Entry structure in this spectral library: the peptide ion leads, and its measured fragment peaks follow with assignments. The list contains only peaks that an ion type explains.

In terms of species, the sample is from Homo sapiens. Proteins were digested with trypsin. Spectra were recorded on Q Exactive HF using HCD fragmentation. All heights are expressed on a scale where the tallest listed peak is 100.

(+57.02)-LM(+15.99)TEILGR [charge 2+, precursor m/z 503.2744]
(74.061, 7) immonium T; (84.045, 18) immonium E-18; (86.097, 75) immonium L/I;
(102.056, 7) immonium E; (112.087, 3) immonium R-17; (143.118, 100) a(1);
(158.093, 6) y(1)-17; (171.114, 3) b(1); (175.119, 25) y(1);
(232.140, 7) y(2); (318.151, 6) b(2); (345.225, 10) y(3);
(458.310, 14) y(4); (587.352, 12) y(5); (661.320, 13) b(5);
(670.388, 4) y(6)-18; (688.399, 58) y(6); (771.437, 23) y(7)-64;
(817.419, 4) y(7)-18; (835.434, 18) y(7)
Probability: 0.85

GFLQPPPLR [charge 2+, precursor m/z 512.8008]
(84.045, 10) immonium Q-17; (86.097, 96) immonium L/I; (101.071, 10) immonium Q;
(120.081, 100) immonium F; (175.119, 18) y(1); (177.102, 12) a(2);
(205.097, 16) b(2); (233.165, 2) internal-FL-28; (241.659, 3) y(4)^2;
(242.150, 14) internal-LQ; (261.158, 2) internal-FL; (288.203, 5) y(2);
(290.184, 4) y(5)^2; (318.181, 11) b(3); (385.254, 3) y(3);
(482.309, 9) y(4); (562.333, 2) y(5)-17; (579.362, 69) y(5);
(690.392, 5) y(6)-17; (707.417, 5) y(6)
Probability: 0.98